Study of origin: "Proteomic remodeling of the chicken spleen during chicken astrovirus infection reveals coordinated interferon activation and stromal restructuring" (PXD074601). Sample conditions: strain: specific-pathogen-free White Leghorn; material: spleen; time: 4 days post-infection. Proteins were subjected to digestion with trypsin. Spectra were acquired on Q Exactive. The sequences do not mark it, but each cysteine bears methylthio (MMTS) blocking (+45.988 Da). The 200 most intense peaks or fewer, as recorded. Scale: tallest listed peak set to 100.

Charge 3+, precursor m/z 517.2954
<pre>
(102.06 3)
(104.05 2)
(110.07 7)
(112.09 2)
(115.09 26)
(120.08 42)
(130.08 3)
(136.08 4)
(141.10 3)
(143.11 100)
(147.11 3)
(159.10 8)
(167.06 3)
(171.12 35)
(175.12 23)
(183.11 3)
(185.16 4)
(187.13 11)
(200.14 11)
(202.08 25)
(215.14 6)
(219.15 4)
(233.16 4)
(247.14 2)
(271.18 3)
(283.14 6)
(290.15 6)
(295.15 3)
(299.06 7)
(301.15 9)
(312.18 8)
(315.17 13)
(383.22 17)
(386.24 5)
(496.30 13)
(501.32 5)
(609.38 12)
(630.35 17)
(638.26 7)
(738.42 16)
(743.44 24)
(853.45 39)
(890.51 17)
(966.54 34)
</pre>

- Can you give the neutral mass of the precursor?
  First m/z − 1.00728, then × 3: 1548.864 Da.

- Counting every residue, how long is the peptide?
  Number of residues: 14.

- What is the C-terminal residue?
  R, that is, arginine.

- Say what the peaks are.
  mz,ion
175.12,y1
312.18,y2
383.22,y3
496.30,y4
609.38,y5
738.42,y6
853.45,y7
966.54,y8
171.12,b2
295.15,y2-NH3
283.14,internal-VSN-H2O
301.15,internal-VSN
315.17,internal-SNL
102.06,immonium E
110.07,immonium H
112.09,immonium R-NH3

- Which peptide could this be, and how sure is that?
  - AVVSNLLDELLAHR (0.99)

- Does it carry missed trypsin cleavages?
  No missed cleavages.

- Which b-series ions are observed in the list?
  b2.

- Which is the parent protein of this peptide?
  Caspase 1 (CASP1, A0A8V1AL60), residues 20 to 33.

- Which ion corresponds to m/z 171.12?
  m/z 171.12 = b2; the first 2 residues (AV), charge 1+.